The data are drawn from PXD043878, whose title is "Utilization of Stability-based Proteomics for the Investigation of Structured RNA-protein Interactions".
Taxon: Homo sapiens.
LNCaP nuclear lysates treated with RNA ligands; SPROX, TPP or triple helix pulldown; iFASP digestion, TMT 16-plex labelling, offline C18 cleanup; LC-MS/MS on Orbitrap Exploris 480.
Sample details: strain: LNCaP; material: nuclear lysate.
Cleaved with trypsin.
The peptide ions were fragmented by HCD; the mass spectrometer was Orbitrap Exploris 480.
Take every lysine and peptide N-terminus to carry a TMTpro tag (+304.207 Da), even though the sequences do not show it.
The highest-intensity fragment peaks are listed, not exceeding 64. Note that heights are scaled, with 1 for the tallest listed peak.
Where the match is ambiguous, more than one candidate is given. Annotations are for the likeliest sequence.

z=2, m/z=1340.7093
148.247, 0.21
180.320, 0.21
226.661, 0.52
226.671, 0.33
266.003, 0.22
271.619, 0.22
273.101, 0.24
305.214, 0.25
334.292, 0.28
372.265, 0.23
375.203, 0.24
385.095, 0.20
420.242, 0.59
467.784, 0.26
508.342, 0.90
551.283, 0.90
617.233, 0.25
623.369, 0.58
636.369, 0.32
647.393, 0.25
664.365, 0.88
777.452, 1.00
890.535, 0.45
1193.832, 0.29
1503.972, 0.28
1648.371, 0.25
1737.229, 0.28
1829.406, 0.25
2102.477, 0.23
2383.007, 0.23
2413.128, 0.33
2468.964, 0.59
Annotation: 508.342 is y2, 623.369 is y3, 420.242 is b1, 551.283 is b2, 664.365 is b3, 777.452 is b4, 890.535 is b5, 636.369 is a3, 305.214 is whole tag
Proposed sequence: DMIILPEM[+15.9949]VGSMVGVYN[+0.9840]GK isolated at M+2
Confidence: fairly high
Also possible: none
Formula: C106[13C]14H198N22[15N]4O35S3
Monoisotopic mass: 2677.4026 Da
Matched intensity: 48%
Species: Homo sapiens